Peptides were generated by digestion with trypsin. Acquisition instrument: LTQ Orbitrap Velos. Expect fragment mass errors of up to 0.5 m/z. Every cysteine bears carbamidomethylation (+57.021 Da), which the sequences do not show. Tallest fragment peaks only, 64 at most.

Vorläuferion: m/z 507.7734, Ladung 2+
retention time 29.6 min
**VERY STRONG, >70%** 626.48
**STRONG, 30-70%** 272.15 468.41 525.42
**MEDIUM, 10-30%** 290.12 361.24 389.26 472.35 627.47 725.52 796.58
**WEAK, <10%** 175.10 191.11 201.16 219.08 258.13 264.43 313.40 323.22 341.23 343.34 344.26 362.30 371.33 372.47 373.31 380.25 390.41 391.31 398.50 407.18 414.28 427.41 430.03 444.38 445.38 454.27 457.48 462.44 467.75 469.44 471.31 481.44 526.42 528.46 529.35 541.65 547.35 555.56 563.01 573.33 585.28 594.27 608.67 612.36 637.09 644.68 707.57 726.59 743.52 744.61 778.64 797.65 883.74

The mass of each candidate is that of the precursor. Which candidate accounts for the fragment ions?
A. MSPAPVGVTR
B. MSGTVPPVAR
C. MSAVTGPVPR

The answer is MSAVTGPVPR, option C. The b and y ion matches total 5 for A, 6 for B and 17 for C.

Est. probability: 0.99
Peak assignments: a2 (191.11); b2-H2O (201.16); b2 (219.08); b3-H2O or y2 (272.15); b3 (290.12); a4 (361.24); b4 (389.26); b4 iso1 (390.41); y4 (468.41); y4 iso1 (469.44); b5-H2O (472.35); y5 (525.42); y5 iso1 (526.42); b6-H2O (529.35); b6 (547.35); y6 (626.48); y6 iso1 (627.47); y7 (725.52); y7 iso1 (726.59); b8 (743.52); b8 iso1 (744.61); y8 (796.58); y8 iso1 (797.65)